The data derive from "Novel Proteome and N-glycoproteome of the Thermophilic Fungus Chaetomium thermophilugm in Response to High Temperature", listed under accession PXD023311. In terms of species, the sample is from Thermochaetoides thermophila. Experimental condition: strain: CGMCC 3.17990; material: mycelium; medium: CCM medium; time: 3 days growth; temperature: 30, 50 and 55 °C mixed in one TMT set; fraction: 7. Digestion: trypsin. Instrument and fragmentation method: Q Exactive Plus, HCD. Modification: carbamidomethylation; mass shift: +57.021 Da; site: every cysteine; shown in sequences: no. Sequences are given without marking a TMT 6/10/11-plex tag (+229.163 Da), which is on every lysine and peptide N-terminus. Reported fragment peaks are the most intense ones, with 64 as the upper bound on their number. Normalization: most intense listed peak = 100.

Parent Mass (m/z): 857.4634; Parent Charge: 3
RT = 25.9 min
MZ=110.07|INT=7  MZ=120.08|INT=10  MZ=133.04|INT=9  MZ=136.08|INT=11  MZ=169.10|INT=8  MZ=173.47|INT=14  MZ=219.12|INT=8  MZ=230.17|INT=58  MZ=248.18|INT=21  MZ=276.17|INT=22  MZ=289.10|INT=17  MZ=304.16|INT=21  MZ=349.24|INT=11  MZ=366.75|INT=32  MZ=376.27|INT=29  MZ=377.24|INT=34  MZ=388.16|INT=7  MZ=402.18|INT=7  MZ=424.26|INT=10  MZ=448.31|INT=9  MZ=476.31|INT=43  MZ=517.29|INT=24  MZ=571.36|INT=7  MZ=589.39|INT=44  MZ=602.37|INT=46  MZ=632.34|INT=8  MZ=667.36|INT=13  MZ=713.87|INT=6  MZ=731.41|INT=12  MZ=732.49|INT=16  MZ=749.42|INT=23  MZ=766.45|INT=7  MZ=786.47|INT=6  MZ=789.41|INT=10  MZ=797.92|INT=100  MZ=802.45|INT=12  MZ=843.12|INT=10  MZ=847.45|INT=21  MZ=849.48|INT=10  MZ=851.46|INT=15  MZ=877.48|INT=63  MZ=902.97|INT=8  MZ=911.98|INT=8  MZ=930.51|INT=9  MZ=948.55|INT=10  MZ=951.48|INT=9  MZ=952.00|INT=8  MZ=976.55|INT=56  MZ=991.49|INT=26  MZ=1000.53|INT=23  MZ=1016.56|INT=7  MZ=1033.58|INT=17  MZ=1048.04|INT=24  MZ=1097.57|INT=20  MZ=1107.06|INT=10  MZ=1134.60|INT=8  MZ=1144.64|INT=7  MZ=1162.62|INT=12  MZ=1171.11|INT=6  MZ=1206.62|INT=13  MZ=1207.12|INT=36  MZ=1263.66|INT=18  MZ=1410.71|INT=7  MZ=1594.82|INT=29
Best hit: FVICQVPAYTEGEDSLRK - 0.99
Precursor error: +2.6 ppm
Backbone bonds with an ion: 14 of 17
Protein: chitin synthase (CTHT_0030060, G0S3N8)
Residues: 1070-1087
Stretches of unproven order: P7-A8, S15-R17
Labelled peaks: y1 376.27 | y4 732.49 | y4^2 366.75 | y5^2 424.26 | y7 1033.58 | y7^2 517.29 | y8 1162.62 | y9 1263.66 | y9^2 632.34 | y10^2 713.87 | y12^2 797.92 | y13^2 847.45 | y15^2 991.49 | y16^2 1048.04 | y17^2 1097.57 | b1 377.24 | b2 476.31 | b3 589.39 | b4 749.42 | b5 877.48 | b6 976.55 | b8 1144.64 | b12 1594.82 | y7-17 1016.56 | y14-17^2 902.97 | b4-18 731.41 | a1 349.24 | a2 448.31 | a5 849.48 | a6 948.55 | precursor-18^3 851.46 | internal-PA 169.10 | internal-CQ 289.10 | internal-CQV 388.16 | internal-ICQ 402.18 | F immonium 120.08 | C(cam) immonium 133.04 | Y immonium 136.08 | tag ion 230.17